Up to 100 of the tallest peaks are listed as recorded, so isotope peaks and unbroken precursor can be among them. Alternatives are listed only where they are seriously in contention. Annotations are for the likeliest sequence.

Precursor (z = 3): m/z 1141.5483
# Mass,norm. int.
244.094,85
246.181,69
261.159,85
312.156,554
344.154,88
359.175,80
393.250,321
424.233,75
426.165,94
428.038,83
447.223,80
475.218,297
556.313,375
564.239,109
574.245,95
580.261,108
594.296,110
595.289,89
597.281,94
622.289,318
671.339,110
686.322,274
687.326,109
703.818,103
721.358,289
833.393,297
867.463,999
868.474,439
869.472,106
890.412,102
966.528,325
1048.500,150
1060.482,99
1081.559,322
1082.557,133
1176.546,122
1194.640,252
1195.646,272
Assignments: 246.181 = y2, 393.250 = y3, 556.313 = y4, 671.339 = y5, 867.463 = y7, 966.528 = y8, 1081.559 = y9, 1194.640 = y10, 686.322 = b6, 833.393 = b7, 890.412 = b8, 1176.546 = b11, 597.281 = b5-H2O, 580.261 = b11-NH3++, 703.818 = b13-H2O++, 244.094 = int EN, 261.159 = int FL, 312.156 = int DVP, 344.154 = int GGTQ, 426.165 = int DYF, 475.218 = int PVDY, 622.289 = int PVDYF, 721.358 = int PVDYFV, 687.326 = b6 13C, 868.474 = y7 13C, 869.472 = y7 13C2, 1082.557 = y9 13C, 1195.646 = y10 13C
Rank 1: INHSYAFGGTQM(+15.99)TVDTVENFLDVPVDYFVK
Match probability: 0.90
Alternative assignments: n/a
Modified residues: oxidation on M12; Chemical formula: C156H228N36O49S; Calculated mass: 3421.6177 Da; Observed mass: 3421.623 Da; Stretches of unproven order: I1-A6, G9-Q11, M12-F20, P24-V25, V29-K30

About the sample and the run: Biological source: Bacillus subtilis. Experimental condition: extract: phosphopeptide enrichment. The protease here was trypsin. Mass spectrometer: TripleTOF 5600.